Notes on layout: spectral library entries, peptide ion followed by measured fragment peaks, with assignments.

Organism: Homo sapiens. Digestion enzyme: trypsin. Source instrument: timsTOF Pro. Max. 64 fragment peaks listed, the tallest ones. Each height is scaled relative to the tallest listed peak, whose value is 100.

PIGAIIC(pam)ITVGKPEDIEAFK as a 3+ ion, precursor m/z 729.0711
268.163 / 8 = b3 | 327.244 / 8 | 339.206 / 20 = b4 | 355.232 / 15 = int IGAI | 371.176 / 7 | 399.107 / 9 | 424.253 / 14 | 424.291 / 9 = a5 | 452.289 / 15 = b5 | 453.234 / 7
468.309 / 8 | 489.219 / 8 | 512.299 / 8 | 515.353 / 8 | 529.283 / 10 | 538.779 / 8 = y9^2+ | 546.177 / 8 | 547.328 / 7 | 561.321 / 8 | 565.374 / 19 = b6
572.291 / 7 | 575.270 / 8 | 577.264 / 7 | 584.278 / 8 | 603.602 / 7 | 607.346 / 27 = y5 | 618.841 / 9 | 634.391 / 13 | 642.357 / 7 | 649.295 / 16
655.294 / 9 = int PEDIEA | 658.387 / 13 | 667.849 / 11 | 677.295 / 8 | 688.357 / 8 | 697.859 / 7 | 719.409 / 10 | 720.390 / 15 | 726.725 / 7 | 739.416 / 11 = b7
754.899 / 9 | 778.330 / 7 | 780.446 / 8 | 810.922 / 18 = y14^2+ | 811.419 / 25 = y14^2+ 13C | 830.392 / 7 | 852.506 / 8 = b8 | 867.460 / 13 = y15^2+ | 867.963 / 34 | 869.471 / 18
895.495 / 8 | 924.004 / 19 = y16^2+ | 946.535 / 11 | 948.465 / 72 = y8 | 952.030 / 8 | 953.547 / 8 = b9 | 962.469 / 9 | 988.032 / 100 = y18^2+ | 1009.534 / 11 | 1044.564 / 23 = y19^2+
1071.116 / 9 | 1133.578 / 38 = y10 | 1232.651 / 10 = y11 | 1333.695 / 9 = y12
Estimated probability: 99%

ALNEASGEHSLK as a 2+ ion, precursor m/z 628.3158
254.150 / 10 | 317.221 / 24 | 337.189 / 12 | 347.236 / 12 = y3 | 348.158 / 39 | 351.098 / 12 | 351.163 / 12 | 369.147 / 12 | 383.188 / 12 | 386.185 / 12
397.160 / 11 | 405.704 / 13 = y8-18^2+ | 408.695 / 10 | 414.715 / 22 = y8^2+ | 428.221 / 27 = b4 | 456.700 / 15 | 462.165 / 12 | 462.282 / 18 | 466.286 / 11 = y4-18 | 470.229 / 15 = y9-18^2+
484.291 / 52 = y4 | 518.737 / 12 | 520.231 / 13 | 527.206 / 10 | 527.752 / 11 = y10-17^2+ | 528.257 / 16 | 528.330 / 12 | 536.264 / 15 = y10^2+ | 561.757 / 11 | 564.282 / 19
568.307 / 17 | 569.233 / 10 | 575.280 / 22 | 592.805 / 19 = y11^2+ | 619.315 / 20 = precursor-18^2+ | 619.806 / 11 = precursor-17^2+ | 661.319 / 14 | 664.309 / 25 | 669.257 / 11 | 670.348 / 14 = y6
671.357 / 23 | 695.395 / 11 | 722.358 / 12 | 723.372 / 16 | 757.384 / 100 = y7 | 777.469 / 10 | 779.346 / 10 | 779.372 / 12 | 788.447 / 12 | 795.450 / 11
819.471 / 12 | 820.422 / 21 | 821.398 / 12 | 828.426 / 58 = y8 | 838.404 / 19 | 866.386 / 11 | 910.409 / 10 | 922.474 / 13 | 957.456 / 22 = y9 | 958.463 / 28
967.442 / 11 | 1012.508 / 14 | 1071.512 / 49 = y10 | 1107.521 / 14
Estimated probability: 99%